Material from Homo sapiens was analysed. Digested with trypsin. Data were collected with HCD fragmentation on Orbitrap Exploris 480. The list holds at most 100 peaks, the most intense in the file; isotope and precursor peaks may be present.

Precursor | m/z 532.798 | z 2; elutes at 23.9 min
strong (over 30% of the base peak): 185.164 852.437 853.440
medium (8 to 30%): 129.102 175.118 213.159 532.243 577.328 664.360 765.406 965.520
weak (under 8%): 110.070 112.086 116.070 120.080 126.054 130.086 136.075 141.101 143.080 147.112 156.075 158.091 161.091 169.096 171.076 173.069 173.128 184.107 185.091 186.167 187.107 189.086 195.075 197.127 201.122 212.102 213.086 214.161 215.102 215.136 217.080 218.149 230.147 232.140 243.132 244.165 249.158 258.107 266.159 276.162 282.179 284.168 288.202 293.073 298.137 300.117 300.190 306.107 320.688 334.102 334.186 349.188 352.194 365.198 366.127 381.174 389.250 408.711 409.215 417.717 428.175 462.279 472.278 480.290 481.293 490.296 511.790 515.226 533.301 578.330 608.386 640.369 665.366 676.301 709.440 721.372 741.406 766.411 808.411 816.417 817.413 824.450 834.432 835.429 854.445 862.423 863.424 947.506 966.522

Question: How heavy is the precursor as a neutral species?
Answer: 1063.581 Da, which is the difference m/z − 1.00728 multiplied by 2.

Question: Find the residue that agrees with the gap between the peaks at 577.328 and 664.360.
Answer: The difference is 87.032, which corresponds to serine (S), residue mass 87.032.

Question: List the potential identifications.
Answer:
- VLSTSSTLTR (99%)

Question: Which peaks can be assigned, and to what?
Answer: 112.09 = Imm-R-NH3, 158.09 = y(1)-NH3, 161.09 = int(ST-CO), 171.08 = int(ST-H2O), 173.13 = int(LS-CO), 175.12 = y(1), 185.16 = a(2), 186.17 = a(2) isotope, 189.09 = int(ST), 197.13 = int(TL-H2O), 201.12 = int(LS), 213.16 = b(2), 214.16 = b(2) isotope, 215.14 = int(TL), 276.16 = y(2), 282.18 = b(3)-H2O, 300.19 = b(3), 389.25 = y(3), 417.72 = y(8)-H2O++, 490.30 = y(4), 577.33 = y(5), 578.33 = y(5) isotope, 664.36 = y(6), 665.37 = y(6) isotope, 765.41 = y(7), 766.41 = y(7) isotope, 834.43 = y(8)-H2O, 835.43 = y(8)-H2O isotope, 852.44 = y(8), 853.44 = y(8) isotope, 854.45 = y(8) 2nd isotope, 947.51 = y(9)-H2O, 965.52 = y(9), 966.52 = y(9) isotope